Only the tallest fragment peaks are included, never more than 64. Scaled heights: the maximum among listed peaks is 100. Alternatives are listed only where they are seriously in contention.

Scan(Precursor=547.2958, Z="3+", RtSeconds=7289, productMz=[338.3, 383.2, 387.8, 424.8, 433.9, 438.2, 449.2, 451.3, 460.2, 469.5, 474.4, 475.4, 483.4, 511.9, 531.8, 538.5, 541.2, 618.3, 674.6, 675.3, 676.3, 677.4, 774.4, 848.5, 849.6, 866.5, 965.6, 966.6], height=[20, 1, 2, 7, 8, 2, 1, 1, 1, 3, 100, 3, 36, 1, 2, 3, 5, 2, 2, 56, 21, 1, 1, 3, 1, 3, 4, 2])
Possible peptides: {"[TMTpro]-VTIFTVPENC[Carbamidomethyl]R": "99%"}
Formula: C66[13C]7H119N17[15N]2O21S
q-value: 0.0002
Protein match: Desmocollin-1 (DSC1, Q08554)
Species: Homo sapiens
Neutral mass: 1638.866 Da
Interpreted peaks:
338.3 → y5(2+)
424.8 → b5-H2O(2+)
433.9 → b5(2+)
474.4 → b6-H2O(2+)
483.4 → b6(2+)
618.3 → b3
675.3 → y5
676.3 → y5 isotope
774.4 → y6
848.5 → b5-H2O
849.6 → b5-H2O isotope
866.5 → b5
965.6 → b6
966.6 → b6 isotope

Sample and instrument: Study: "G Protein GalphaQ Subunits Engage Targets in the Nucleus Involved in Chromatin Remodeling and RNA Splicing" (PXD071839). Sample origin: Homo sapiens. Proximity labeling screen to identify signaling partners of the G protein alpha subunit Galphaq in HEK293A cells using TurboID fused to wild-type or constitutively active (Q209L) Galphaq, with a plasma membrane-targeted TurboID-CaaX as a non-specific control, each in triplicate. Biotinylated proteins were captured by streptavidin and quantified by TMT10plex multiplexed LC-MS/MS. Recorded for this sample: strain: HEK293A; material: cells; extract: streptavidin pulldown of biotinylated proteins; multiplexed conditions: Galphaq(Q209L)-TurboID, Galphaq(wild type)-TurboID, TurboID-CaaX control. Peptides were generated by digestion with trypsin. Measured on Orbitrap Fusion (CID). Fragments were measured at unit resolution, so match them within 0.5 m/z.